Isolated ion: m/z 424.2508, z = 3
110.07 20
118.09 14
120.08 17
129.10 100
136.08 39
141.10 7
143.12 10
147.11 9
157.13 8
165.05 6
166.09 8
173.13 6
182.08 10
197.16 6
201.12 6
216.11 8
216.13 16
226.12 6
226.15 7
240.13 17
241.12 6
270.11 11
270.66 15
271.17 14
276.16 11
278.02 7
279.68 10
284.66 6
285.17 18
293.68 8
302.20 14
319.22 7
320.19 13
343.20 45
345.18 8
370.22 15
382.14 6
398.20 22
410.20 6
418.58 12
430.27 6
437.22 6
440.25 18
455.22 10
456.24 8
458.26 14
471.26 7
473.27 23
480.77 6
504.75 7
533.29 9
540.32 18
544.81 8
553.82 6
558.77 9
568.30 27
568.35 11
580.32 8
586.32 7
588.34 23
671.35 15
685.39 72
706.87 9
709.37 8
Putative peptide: KESKLPGDKGLV 0.90
Modifications: none
Calculated monoisotopic mass: 1269.7293 Da
Precursor mass error: +1.0 ppm
Matched intensity: 35%
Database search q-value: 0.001
Source protein: Calnexin (CANX, P27824)
Protein positions: 110-121
Peaks accounted for: y7+ = 685.39, y7++ = 343.20, b4+ = 473.27, y6+ = 588.34, int. PGDK = 398.20, b5-NH3++ = 285.17, b2-H2O+ = 240.13, int. ESKL = 458.26, y1+ = 118.09, precursor-NH3+++ = 418.58, int. PGD = 270.11, b5-H2O+ = 568.35, int. PGDKG = 455.22, b4-NH3+ = 456.24, b5++ = 293.68, b3+ = 345.18, b2-NH3+ = 241.12

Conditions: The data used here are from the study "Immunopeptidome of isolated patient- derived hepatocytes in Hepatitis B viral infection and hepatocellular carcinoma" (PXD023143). The biological source of the sample is Homo sapiens. Sample details: extract: HLA-I bound peptides (immunoprecipitation). Measurement was carried out with no protease digestion. The instrument in this experiment was Orbitrap Fusion Lumos; ions were fragmented by HCD.